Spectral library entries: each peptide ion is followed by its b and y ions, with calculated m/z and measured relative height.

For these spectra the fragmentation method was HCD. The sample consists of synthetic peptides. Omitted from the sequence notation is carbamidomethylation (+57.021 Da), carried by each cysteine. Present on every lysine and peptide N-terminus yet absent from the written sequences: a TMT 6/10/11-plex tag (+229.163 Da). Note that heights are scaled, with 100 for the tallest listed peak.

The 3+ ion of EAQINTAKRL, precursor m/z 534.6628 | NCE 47
(132.102,3) "y1",
(288.203,6) "y2",
(358.753,3) "y4²⁺",
(359.213,46) "b1",
(430.250,59) "b2",
(466.298,4) "y6²⁺",
(522.840,2) "y7²⁺",
(558.308,100) "b3",
(586.869,3) "y8²⁺",
(622.388,11) "y9²⁺",
(671.393,20) "b4",
(785.435,13) "b5",
(817.546,3) "y5",
(886.483,5) "b6",
(931.589,12) "y6",
(957.520,4) "b7",
(1044.673,5) "y7"

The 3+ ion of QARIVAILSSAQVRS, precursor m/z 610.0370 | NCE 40
(106.050,5) "y1",
(262.151,14) "y2",
(293.187,73) "b3²⁺",
(349.729,14) "b4²⁺",
(358.229,27) "b1",
(361.219,14) "y3",
(399.263,32) "b5²⁺",
(429.266,18) "b2",
(434.782,64) "b6²⁺",
(489.278,14) "y4",
(491.324,77) "b7²⁺",
(547.866,59) "b8²⁺",
(560.315,36) "y5",
(591.382,64) "b9²⁺",
(634.898,50) "b10²⁺",
(647.347,64) "y6",
(670.417,32) "b11²⁺",
(734.379,100) "y7",
(783.980,9) "b13²⁺",
(797.519,9) "b5",
(847.463,77) "y8",
(868.557,23) "b6",
(960.547,27) "y9",
(981.641,18) "b7",
(1031.584,32) "y10",
(1130.653,14) "y11",
(1243.737,9) "y12"

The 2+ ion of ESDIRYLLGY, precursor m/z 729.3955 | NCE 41
(182.081,10) "y1",
(239.103,9) "y2",
(352.187,2) "y3",
(359.213,13) "b1",
(415.732,15) "b5²⁺",
(446.245,8) "b2",
(497.264,6) "b6²⁺",
(553.806,7) "b7²⁺",
(561.272,100) "b3",
(610.348,3) "b8²⁺",
(638.859,3) "b9²⁺",
(674.356,16) "b4",
(784.435,5) "y6",
(830.457,2) "b5",
(897.519,96) "y7",
(1012.546,2) "y8",
(1099.578,10) "y9",
(1106.604,2) "b7"

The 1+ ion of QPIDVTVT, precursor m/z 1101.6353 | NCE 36
(358.229,100) "b1",
(455.282,14) "b2",
(568.366,12) "b3",
(683.393,88) "b4",
(782.461,14) "b5",
(883.509,11) "b6",
(982.577,2) "b7"

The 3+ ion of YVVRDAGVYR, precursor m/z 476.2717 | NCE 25
(175.119,76) "y1",
(338.182,14) "y2",
(374.239,46) "b4²⁺",
(393.234,9) "b1",
(431.753,60) "b5²⁺",
(437.251,7) "y3",
(467.271,9) "b6²⁺",
(492.302,52) "b2",
(494.272,44) "y4",
(495.782,11) "b7²⁺",
(517.791,15) "y9²⁺",
(545.316,85) "b8²⁺",
(565.309,43) "y5",
(591.370,19) "b3",
(626.848,100) "b9²⁺",
(680.336,30) "y6"

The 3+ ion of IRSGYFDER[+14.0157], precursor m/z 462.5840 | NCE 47
(189.135,64) "y1",
(250.181,9) "b2²⁺",
(293.697,1) "b3²⁺",
(318.177,100) "y2",
(322.208,4) "b4²⁺",
(343.254,17) "b1",
(403.740,3) "b5²⁺",
(433.204,11) "y3",
(477.274,1) "b6²⁺",
(534.787,3) "b7²⁺",
(580.273,7) "y4",
(643.409,1) "b4",
(887.389,3) "y7"

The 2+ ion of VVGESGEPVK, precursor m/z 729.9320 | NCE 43
(329.239,100) "b1",
(376.276,73) "y1",
(428.307,33) "b2",
(475.344,9) "y2",
(485.328,20) "b3",
(572.397,73) "y3",
(614.371,21) "b4",
(701.403,11) "b5",
(758.425,15) "b6",
(845.493,7) "y6",
(887.467,18) "b7",
(974.536,1) "y7",
(984.520,3) "b8",
(1031.557,6) "y8",
(1083.588,2) "b9",
(1130.625,6) "y9"

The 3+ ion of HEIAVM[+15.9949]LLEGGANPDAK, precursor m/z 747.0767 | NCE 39
(305.182,6) "b3²⁺",
(330.200,13) "y4²⁺",
(340.700,31) "b4²⁺",
(367.229,5) "b1",
(376.276,15) "y1",
(390.234,37) "b5²⁺",
(447.313,42) "y2",
(463.752,100) "b6²⁺",
(496.272,11) "b2",
(520.294,17) "b7²⁺",
(562.340,14) "y3",
(576.836,2) "b8²⁺",
(609.356,17) "b3",
(641.357,5) "b9²⁺",
(659.393,50) "y4",
(669.868,2) "b10²⁺",
(680.393,34) "b4",
(773.435,12) "y5",
(779.461,29) "b5",
(844.473,2) "y6",
(901.494,3) "y7",
(926.497,16) "b6",
(958.516,12) "y8",
(1039.581,7) "b7",
(1087.558,6) "y9",
(1152.665,2) "b8",
(1338.729,1) "b10"

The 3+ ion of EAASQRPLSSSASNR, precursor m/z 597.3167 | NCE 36
(175.119,45) "y1",
(359.213,18) "b1",
(430.250,6) "b2",
(436.743,84) "b6²⁺",
(459.736,22) "y9²⁺",
(501.287,30) "b3",
(534.263,6) "y5",
(537.786,5) "y10²⁺",
(541.811,6) "b8²⁺",
(585.327,14) "b9²⁺",
(588.319,28) "b4",
(601.815,5) "y11²⁺",
(621.295,14) "y6",
(628.843,12) "b10²⁺",
(645.331,5) "y12²⁺",
(672.359,31) "b11²⁺",
(680.850,12) "y13²⁺",
(707.878,28) "b12²⁺",
(708.327,40) "y7",
(716.378,68) "b5",
(751.394,32) "b13²⁺",
(808.416,53) "b14²⁺",
(821.411,6) "y8",
(918.464,100) "y9"

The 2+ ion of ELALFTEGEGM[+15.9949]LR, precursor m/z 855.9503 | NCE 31
(175.119,35) "y1",
(288.203,12) "y2",
(359.213,99) "b1",
(435.238,2) "y3",
(472.297,75) "b2",
(492.260,26) "y4",
(543.334,100) "b3",
(621.302,1) "y5",
(656.418,83) "b4",
(678.324,26) "y6",
(803.486,59) "b5",
(807.367,7) "y7",
(904.534,24) "b6",
(908.414,19) "y8",
(1033.577,37) "b7",
(1055.483,24) "y9",
(1090.598,12) "b8",
(1168.567,16) "y10",
(1219.641,32) "b9",
(1239.604,17) "y11",
(1276.662,11) "b10",
(1352.688,13) "y12",
(1423.698,5) "b11",
(1536.782,4) "b12"

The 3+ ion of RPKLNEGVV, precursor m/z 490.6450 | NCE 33
(118.086,43) "y1",
(193.639,13) "b1²⁺",
(217.155,10) "y2",
(386.271,7) "b1",
(420.795,3) "b3²⁺",
(477.337,3) "b4²⁺",
(534.358,3) "b5²⁺",
(598.879,27) "b6²⁺",
(627.390,100) "b7²⁺",
(676.924,63) "b8²⁺"

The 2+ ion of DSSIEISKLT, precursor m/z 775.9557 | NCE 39
(345.197,100) "b1",
(432.229,32) "b2",
(519.261,67) "b3",
(590.407,13) "y3",
(632.345,33) "b4",
(659.885,39) "b8²⁺",
(677.440,27) "y4",
(716.427,19) "b9²⁺",
(761.388,90) "b5",
(790.524,14) "y5",
(874.472,30) "b6",
(919.566,11) "y6",
(961.504,14) "b7",
(1032.650,4) "y7",
(1119.682,4) "y8",
(1206.714,7) "y9"